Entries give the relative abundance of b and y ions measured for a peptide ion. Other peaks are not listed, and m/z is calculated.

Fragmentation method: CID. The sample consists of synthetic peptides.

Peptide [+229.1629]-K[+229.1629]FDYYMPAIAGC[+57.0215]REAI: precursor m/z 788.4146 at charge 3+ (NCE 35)
> 294.218	1 <b1(2+)>
> 353.171	2 <y6(2+)>
> 367.752	2 <b2(2+)>
> 425.265	88 <b3(2+)>
> 488.283	2 <y4>
> 506.797	25 <b4(2+)>
> 529.277	9 <y10(2+)>
> 588.329	100 <b5(2+)>
> 594.797	2 <y11(2+)>
> 648.313	3 <y5>
> 653.849	66 <b6(2+)>
> 702.375	8 <b7(2+)>
> 705.335	22 <y6>
> 734.497	2 <b2>
> 737.894	40 <b8(2+)>
> 757.860	4 <y13(2+)>
> 776.372	15 <y7>
> 794.436	11 <b9(2+)>
> 829.954	13 <b10(2+)>
> 849.523	5 <b3>
> 858.465	3 <b11(2+)>
> 889.456	16 <y8>
> 938.481	1 <b12(2+)>
> 960.493	10 <y9>
> 1012.587	4 <b4>
> 1057.546	79 <y10>
> 1081.052	2 <b14(2+)>
> 1116.571	2 <b15(2+)>
> 1175.650	10 <b5>
> 1188.586	9 <y11>
> 1306.691	16 <b6>
> 1351.650	3 <y12>
> 1514.713	14 <y13>

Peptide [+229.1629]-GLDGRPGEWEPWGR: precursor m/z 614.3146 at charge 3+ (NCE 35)
> 287.192	1 <b1>
> 364.716	9 <b5(2+)>
> 400.276	2 <b2>
> 506.275	9 <b8(2+)>
> 515.303	92 <b3>
> 557.259	5 <y9(2+)>
> 572.324	3 <b4>
> 599.314	9 <b9(2+)>
> 635.310	2 <y10(2+)>
> 644.315	3 <y5>
> 663.836	100 <b10(2+)>
> 712.362	3 <b11(2+)>
> 721.334	2 <y12(2+)>
> 728.425	1 <b5>
> 805.402	8 <b12(2+)>
> 830.394	7 <y6>
> 833.912	7 <b13(2+)>
> 1113.511	8 <y9>

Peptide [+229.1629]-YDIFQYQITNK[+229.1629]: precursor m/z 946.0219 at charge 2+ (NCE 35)
> 376.276	16 <y1>
> 393.234	12 <b1>
> 490.319	18 <y2>
> 508.260	100 <b2>
> 591.366	46 <y3>
> 621.345	35 <b3>
> 704.450	34 <y4>
> 768.413	32 <b4>
> 832.509	33 <y5>
> 896.472	51 <b5>
> 995.572	42 <y6>
> 1059.535	29 <b6>
> 1123.631	28 <y7>
> 1187.593	37 <b7>
> 1270.699	45 <y8>
> 1300.677	26 <b8>
> 1383.783	49 <y9>
> 1401.725	8 <b9>
> 1498.810	20 <y10>
> 1515.768	8 <b10>

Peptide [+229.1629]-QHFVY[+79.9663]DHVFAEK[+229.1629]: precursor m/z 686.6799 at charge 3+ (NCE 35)
> 248.147	3 <b2(2+)>
> 253.163	12 <y2(2+)>
> 288.681	4 <y3(2+)>
> 358.229	6 <b1>
> 371.216	2 <b4(2+)>
> 376.276	30 <y1>
> 411.750	3 <y5(2+)>
> 480.279	10 <y6(2+)>
> 492.731	2 <b5(2+)>
> 495.288	4 <b2>
> 505.318	18 <y2>
> 537.793	2 <y7(2+)>
> 550.244	8 <b6(2+)>
> 576.355	30 <y3>
> 618.774	93 <b7(2+)>
> 642.356	10 <b3>
> 659.308	23 <y8(2+)>
> 668.308	80 <b8(2+)>
> 708.842	3 <y9(2+)>
> 723.424	100 <y4>
> 741.424	21 <b4>
> 741.842	21 <b9(2+)>
> 777.361	11 <b10(2+)>
> 782.376	4 <y10(2+)>
> 822.492	21 <y5>
> 841.882	8 <b11(2+)>
> 850.905	5 <y11(2+)>
> 959.551	8 <y6>
> 984.454	2 <b5>
> 1099.481	17 <b6>
> 1236.540	2 <b7>

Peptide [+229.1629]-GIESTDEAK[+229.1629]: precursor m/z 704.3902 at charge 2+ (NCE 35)
> 287.192	15 <b1>
> 376.276	55 <y1>
> 400.276	18 <b2>
> 440.235	4 <y6(2+)>
> 447.313	31 <y2>
> 504.756	9 <y7(2+)>
> 529.318	38 <b3>
> 561.298	5 <y8(2+)>
> 576.355	80 <y3>
> 616.350	18 <b4>
> 691.382	33 <y4>
> 717.398	5 <b5>
> 792.430	20 <y5>
> 832.425	100 <b6>
> 879.462	60 <y6>
> 961.468	33 <b7>
> 1008.505	18 <y7>
> 1032.505	42 <b8>

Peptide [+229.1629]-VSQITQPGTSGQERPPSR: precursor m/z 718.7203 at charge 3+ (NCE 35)
> 306.682	26 <y5(2+)>
> 329.239	16 <b1>
> 359.204	2 <y3>
> 371.204	4 <y6(2+)>
> 416.271	6 <b2>
> 435.233	2 <y7(2+)>
> 456.257	52 <y4>
> 463.744	2 <y8(2+)>
> 507.260	4 <y9(2+)>
> 544.329	27 <b3>
> 557.784	4 <y10(2+)>
> 586.294	2 <y11(2+)>
> 612.358	4 <y5>
> 634.821	35 <y12(2+)>
> 657.413	25 <b4>
> 698.850	10 <y13(2+)>
> 741.400	4 <y6>
> 749.374	17 <y14(2+)>
> 758.461	17 <b5>
> 805.916	14 <y15(2+)>
> 849.952	34 <b14(2+)>
> 869.459	5 <y7>
> 869.945	11 <y16(2+)>
> 886.520	40 <b6>
> 898.479	3 <b15(2+)>
> 913.461	100 <y17(2+)>
> 926.480	2 <y8>
> 983.572	2 <b7>
> 990.521	44 <b17(2+)>
> 1013.512	4 <y9>
> 1040.594	2 <b8>
> 1114.560	1 <y10>
> 1141.641	2 <b9>
> 1171.581	1 <y11>
> 1228.673	2 <b10>
> 1268.634	5 <y12>
> 1542.796	10 <b13>

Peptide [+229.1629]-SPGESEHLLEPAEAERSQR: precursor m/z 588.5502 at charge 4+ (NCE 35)
> 175.119	2 <y1>
> 249.468	1 <y6(3+)>
> 273.659	2 <y4(2+)>
> 317.202	3 <b1>
> 338.180	16 <y5(2+)>
> 373.699	8 <y6(2+)>
> 390.210	2 <y3>
> 391.527	1 <y10(3+)>
> 466.916	2 <y12(3+)>
> 471.276	2 <b3>
> 473.739	3 <y8(2+)>
> 477.230	62 <b7(2+)>
> 512.602	28 <y13(3+)>
> 522.265	52 <y9(2+)>
> 533.772	22 <b8(2+)>
> 546.311	5 <y4>
> 555.617	4 <y14(3+)>
> 600.319	12 <b4>
> 627.641	2 <y16(3+)>
> 643.328	100 <y11(2+)>
> 646.649	23 <y17(3+)>
> 654.835	23 <b10(2+)>
> 675.353	6 <y5>
> 679.000	9 <y18(3+)>
> 687.351	17 <b5>
> 699.870	63 <y12(2+)>
> 703.362	3 <b11(2+)>
> 726.361	6 <b18(3+)>
> 738.880	3 <b12(2+)>
> 746.390	4 <y6>
> 768.400	18 <y13(2+)>
> 803.402	7 <b13(2+)>
> 816.394	30 <b6>
> 832.921	2 <y14(2+)>
> 876.437	10 <y15(2+)>
> 903.441	2 <b15(2+)>
> 953.453	2 <b7>
> 1017.996	1 <y18(2+)>
> 1308.663	1 <b10>